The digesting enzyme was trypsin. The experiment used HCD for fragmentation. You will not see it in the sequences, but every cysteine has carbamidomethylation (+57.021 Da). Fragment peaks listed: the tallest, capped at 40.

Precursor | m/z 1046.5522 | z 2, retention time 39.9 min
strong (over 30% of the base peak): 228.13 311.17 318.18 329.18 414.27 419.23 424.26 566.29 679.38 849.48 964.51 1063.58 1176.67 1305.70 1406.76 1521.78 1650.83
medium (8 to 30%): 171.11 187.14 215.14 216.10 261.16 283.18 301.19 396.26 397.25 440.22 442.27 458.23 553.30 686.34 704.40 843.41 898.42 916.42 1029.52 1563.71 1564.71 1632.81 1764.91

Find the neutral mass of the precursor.
Take the m/z, subtract 1.00728, multiply what remains by 2, and you get 2091.090 Da.

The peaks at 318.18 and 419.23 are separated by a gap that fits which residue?
A gap of 101.05 fits threonine (T), residue mass 101.05.

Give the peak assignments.
171.11 [b2], 187.14 [TI-CO internal], 215.14 [TI internal], 216.10 [GGT internal], 228.13 [b3], 261.16 [y2], 301.19 [a4], 311.17 [b4-H2O], 318.18 [y3], 329.18 [b4], 414.27 [a5], 419.23 [y4], 424.26 [b5-H2O], 442.27 [b5], 553.30 [b6-H2O], 566.29 [y5], 679.38 [y6], 686.34 [b7], 849.48 [y8], 898.42 [b9-H2O], 916.42 [b9], 964.51 [y9], 1029.52 [b10], 1063.58 [y10], 1176.67 [y11], 1305.70 [y12], 1406.76 [y13], 1521.78 [y14], 1632.81 [y15-H2O], 1650.83 [y15]

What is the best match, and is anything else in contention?
LGGTIEDTEIVDGLIFTGNK (firm)